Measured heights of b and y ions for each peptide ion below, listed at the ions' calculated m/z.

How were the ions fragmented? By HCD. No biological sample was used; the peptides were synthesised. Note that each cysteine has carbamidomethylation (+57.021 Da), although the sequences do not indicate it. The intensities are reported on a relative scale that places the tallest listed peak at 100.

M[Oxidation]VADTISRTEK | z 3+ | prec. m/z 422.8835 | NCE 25
picco 147.113: 8.0 "y1"
picco 247.111: 10.0 "b2"
picco 310.672: 7.0 "y5++"
picco 318.148: 2.0 "b3"
picco 367.214: 11.0 "y6++"
picco 377.203: 25.0 "y3"
picco 417.738: 29.0 "y7++"
picco 475.251: 21.0 "y8++"
picco 510.770: 100.0 "y9++"
picco 534.223: 2.0 "b5"
picco 560.304: 19.0 "y10++"
picco 620.336: 19.0 "y5"
picco 733.420: 4.0 "y6"
picco 834.468: 4.0 "y7"
picco 949.495: 1.0 "y8"

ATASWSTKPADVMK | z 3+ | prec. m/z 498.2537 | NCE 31
picco 147.113: 26.0 "y1"
picco 173.092: 42.0 "b2"
picco 278.153: 17.0 "y2"
picco 330.673: 4.0 "y6++"
picco 377.222: 15.0 "y3"
picco 394.720: 2.0 "y7++"
picco 445.244: 2.0 "y8++"
picco 488.760: 20.0 "y9++"
picco 492.249: 6.0 "y4"
picco 563.286: 2.0 "y5"
picco 581.800: 28.0 "y10++"
picco 625.316: 52.0 "y11++"
picco 660.339: 57.0 "y6"
picco 660.834: 100.0 "y12++"
picco 711.358: 28.0 "y13++"
picco 788.433: 12.0 "y7"
picco 889.481: 14.0 "y8"
picco 976.513: 26.0 "y9"
picco 1162.593: 2.0 "y10"
picco 1249.625: 1.0 "y11"

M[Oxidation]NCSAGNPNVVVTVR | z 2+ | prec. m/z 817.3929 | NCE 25
picco 175.119: 9.0 "y1"
picco 262.086: 16.0 "b2"
picco 274.187: 4.0 "y2"
picco 375.235: 31.0 "y3"
picco 422.116: 23.0 "b3"
picco 474.303: 23.0 "y4"
picco 509.148: 8.0 "b4"
picco 573.372: 29.0 "y5"
picco 580.185: 10.0 "b5"
picco 637.207: 4.0 "b6"
picco 672.440: 4.0 "y6"
picco 686.854: 6.0 "y13++"
picco 751.250: 29.0 "b7"
picco 883.536: 100.0 "y8"
picco 962.345: 2.0 "b9"
picco 997.579: 14.0 "y9"
picco 1054.600: 49.0 "y10"
picco 1061.414: 10.0 "b10"
picco 1125.637: 19.0 "y11"
picco 1160.482: 7.0 "b11"
picco 1212.670: 26.0 "y12"
picco 1259.551: 7.0 "b12"
picco 1372.700: 9.0 "y13"

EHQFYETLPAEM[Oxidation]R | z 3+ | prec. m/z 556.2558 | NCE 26
picco 267.109: 1.0 "b2"
picco 310.147: 60.0 "y5++"
picco 322.154: 3.0 "y2"
picco 366.689: 3.0 "y6++"
picco 395.167: 3.0 "b3"
picco 417.674: 2.0 "b6++"
picco 451.197: 3.0 "y3"
picco 468.198: 7.0 "b7++"
picco 522.234: 5.0 "y4"
picco 524.740: 1.0 "b8++"
picco 542.236: 5.0 "b4"
picco 619.287: 100.0 "y5"
picco 705.299: 5.0 "b5"
picco 732.371: 2.0 "y6"
picco 833.419: 2.0 "y7"
picco 834.342: 8.0 "b6"
picco 935.389: 20.0 "b7"
picco 1048.473: 6.0 "b8"

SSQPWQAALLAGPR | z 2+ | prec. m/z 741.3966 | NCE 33
picco 175.071: 6.0 "b2"
picco 175.119: 7.0 "y1"
picco 272.172: 7.0 "y2"
picco 303.130: 6.0 "b3"
picco 329.193: 26.0 "y3"
picco 400.183: 3.0 "b4"
picco 400.230: 25.0 "y4"
picco 513.314: 24.0 "y5"
picco 541.809: 2.0 "y10++"
picco 586.262: 3.0 "b5"
picco 590.335: 32.0 "y11++"
picco 626.398: 24.0 "y6"
picco 654.365: 1.0 "y12++"
picco 697.436: 46.0 "y7"
picco 714.321: 2.0 "b6"
picco 768.473: 75.0 "y8"
picco 785.358: 1.0 "b7"
picco 856.395: 1.0 "b8"
picco 896.531: 67.0 "y9"
picco 1082.611: 24.0 "y10"
picco 1179.663: 100.0 "y11"

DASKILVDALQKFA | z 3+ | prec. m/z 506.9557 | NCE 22
picco 187.071: 41.0 "b2"
picco 237.123: 11.0 "y2"
picco 247.142: 6.0 "y4++"
picco 274.103: 4.0 "b3"
picco 303.684: 30.0 "y5++"
picco 314.687: 6.0 "b6++"
picco 339.203: 20.0 "y6++"
picco 364.221: 18.0 "b7++"
picco 365.218: 26.0 "y3"
picco 396.716: 17.0 "y7++"
picco 421.735: 29.0 "b8++"
picco 446.250: 11.0 "y8++"
picco 457.253: 32.0 "b9++"
picco 493.277: 100.0 "y4"
picco 513.795: 9.0 "b10++"
picco 515.282: 10.0 "b5"
picco 606.361: 51.0 "y5"
picco 623.382: 5.0 "y11++"
picco 628.366: 63.0 "b6"
picco 641.872: 14.0 "b12++"
picco 666.898: 63.0 "y12++"
picco 677.398: 28.0 "y6"
picco 715.406: 33.0 "b13++"
picco 727.435: 42.0 "b7"
picco 792.425: 51.0 "y7"
picco 842.462: 38.0 "b8"
picco 891.493: 4.0 "y8"
picco 913.499: 56.0 "b9"
picco 1026.583: 7.0 "b10"
picco 1154.642: 10.0 "b11"

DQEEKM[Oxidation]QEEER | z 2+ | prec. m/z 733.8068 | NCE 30
picco 175.119: 39.1 "y1"
picco 244.093: 100.0 "b2"
picco 304.162: 82.6 "y2"
picco 373.135: 69.6 "b3"
picco 433.204: 39.1 "y3"
picco 483.221: 17.4 "y7++"
picco 502.178: 39.1 "b4"
picco 547.743: 43.5 "y8++"
picco 562.247: 30.4 "y4"
picco 612.264: 52.2 "y9++"
picco 676.293: 65.2 "y10++"
picco 690.305: 56.5 "y5"
picco 837.341: 95.7 "y6"
picco 965.436: 56.5 "y7"
picco 1094.478: 34.8 "y8"
picco 1223.521: 34.8 "y9"

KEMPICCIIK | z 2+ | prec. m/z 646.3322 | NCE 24
picco 147.113: 15.0 "y1"
picco 258.145: 10.0 "b2"
picco 260.197: 8.0 "y2"
picco 389.185: 40.0 "b3"
picco 452.243: 8.0 "y7++"
picco 460.195: 3.0 "b7++"
picco 516.737: 3.0 "b8++"
picco 517.763: 16.0 "y8++"
picco 533.312: 3.0 "y4"
picco 573.279: 2.0 "b9++"
picco 582.285: 3.0 "y9++"
picco 599.322: 2.0 "b5"
picco 693.342: 6.0 "y5"
picco 759.353: 2.0 "b6"
picco 806.426: 3.0 "y6"
picco 903.479: 100.0 "y7"
picco 919.383: 3.0 "b7"
picco 1032.468: 18.0 "b8"
picco 1034.520: 64.0 "y8"
picco 1145.552: 21.0 "b9"
picco 1163.562: 54.0 "y9"